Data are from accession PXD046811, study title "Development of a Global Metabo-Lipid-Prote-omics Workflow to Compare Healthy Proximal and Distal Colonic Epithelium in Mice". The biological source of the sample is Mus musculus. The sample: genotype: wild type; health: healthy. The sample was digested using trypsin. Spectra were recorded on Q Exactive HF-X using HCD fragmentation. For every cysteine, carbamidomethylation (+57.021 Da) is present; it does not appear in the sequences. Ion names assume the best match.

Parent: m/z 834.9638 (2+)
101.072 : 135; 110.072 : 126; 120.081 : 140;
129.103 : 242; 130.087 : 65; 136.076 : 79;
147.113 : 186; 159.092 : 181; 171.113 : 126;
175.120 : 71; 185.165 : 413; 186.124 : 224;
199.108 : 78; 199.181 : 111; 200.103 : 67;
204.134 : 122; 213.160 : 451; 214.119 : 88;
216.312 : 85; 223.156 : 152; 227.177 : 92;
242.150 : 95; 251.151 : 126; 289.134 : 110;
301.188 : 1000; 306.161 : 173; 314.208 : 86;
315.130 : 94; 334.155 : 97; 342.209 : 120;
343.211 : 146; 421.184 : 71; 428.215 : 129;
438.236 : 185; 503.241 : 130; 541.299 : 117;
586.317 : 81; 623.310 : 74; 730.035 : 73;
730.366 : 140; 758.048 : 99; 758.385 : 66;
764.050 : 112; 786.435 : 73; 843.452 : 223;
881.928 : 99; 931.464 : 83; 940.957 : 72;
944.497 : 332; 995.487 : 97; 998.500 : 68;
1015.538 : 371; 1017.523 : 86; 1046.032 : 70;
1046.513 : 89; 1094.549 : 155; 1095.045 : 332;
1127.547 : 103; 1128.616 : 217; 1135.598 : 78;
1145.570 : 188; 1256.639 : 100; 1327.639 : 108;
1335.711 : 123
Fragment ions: y(1) 175.120; y(3) 343.211; y(4) 503.241; y(7) 786.435; y(8) 843.452; y(9) 944.497; y(10) 1015.538; y(11) 1128.616; b(2) 227.177; b(5) 541.299; y(10)-17 998.500; a(2) 199.181; a(3) 314.208; int. DAQ 315.130; int. LDAQ 428.215; immonium Q 101.072
Proposed peptide: LLDAQLATGGLICPAR (confident, 99%)
Elemental formula: C72H125N21O22S
Calculated monoisotopic mass: 1667.9029 Da
Explained intensity: 25%
Bond coverage: 9 of 15
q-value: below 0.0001
From protein: Epiplakin (Eppk1, Q8R0W0)
Neutral mass: 1667.913 Da